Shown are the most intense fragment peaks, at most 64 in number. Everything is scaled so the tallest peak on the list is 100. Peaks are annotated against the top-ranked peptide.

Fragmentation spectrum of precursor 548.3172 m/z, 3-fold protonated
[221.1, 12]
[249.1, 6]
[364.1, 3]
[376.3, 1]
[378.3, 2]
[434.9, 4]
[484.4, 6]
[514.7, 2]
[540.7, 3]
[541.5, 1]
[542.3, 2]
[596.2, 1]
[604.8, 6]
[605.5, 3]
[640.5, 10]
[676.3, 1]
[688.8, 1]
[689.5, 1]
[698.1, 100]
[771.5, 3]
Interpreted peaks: 376.3 = y1, 378.3 = y4(2+), 434.9 = y5(2+), 484.4 = y6(2+), 540.7 = y7(2+), 604.8 = y8(2+), 640.5 = y9(2+), 698.1 = y10(2+), 771.5 = y11(2+), 249.1 = b2, 364.1 = b3, 676.3 = b6, 221.1 = a2, 542.3 = p-H2O(3+)
Peptide: TFDAQIVIIEHK[+229.1629], 0.99
PTMs: a TMT 6/10/11-plex tag on K12 | Elemental formula: C73[13C]4H124N17[15N]O21 | Precursor mass error: +0.3 ppm | Explained intensity: 95% | Protein's organism: Homo sapiens

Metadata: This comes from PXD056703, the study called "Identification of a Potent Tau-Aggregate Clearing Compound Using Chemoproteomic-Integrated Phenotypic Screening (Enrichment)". The analysed material came from Homo sapiens. Digestion enzyme: trypsin. Instrument used: Orbitrap Fusion Lumos. Fragmentation used: CID. Fragment m/z values are accurate only to about 0.5.